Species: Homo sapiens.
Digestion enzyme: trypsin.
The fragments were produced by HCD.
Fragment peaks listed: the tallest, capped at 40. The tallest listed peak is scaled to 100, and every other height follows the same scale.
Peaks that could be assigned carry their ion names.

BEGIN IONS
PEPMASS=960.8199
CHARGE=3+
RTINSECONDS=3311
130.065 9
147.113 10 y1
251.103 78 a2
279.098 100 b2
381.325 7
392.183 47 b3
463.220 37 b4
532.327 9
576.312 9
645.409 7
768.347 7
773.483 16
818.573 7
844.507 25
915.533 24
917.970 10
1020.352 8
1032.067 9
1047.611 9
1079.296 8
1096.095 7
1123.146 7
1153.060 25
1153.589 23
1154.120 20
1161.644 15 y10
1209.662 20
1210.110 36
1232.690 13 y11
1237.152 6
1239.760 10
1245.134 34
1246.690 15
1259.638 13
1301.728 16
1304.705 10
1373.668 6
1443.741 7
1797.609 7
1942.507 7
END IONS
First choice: DYIALNEDLRSWTAADMAAQITKRK (highly likely)
Calculated monoisotopic mass: 2879.4600 Da
Intensity explained: 41%
Cleavages seen: 6 of 24
Precursor neutral mass: 2879.438 Da
Stretches of unproven order: D1-Y2, L5-A14, D16-R24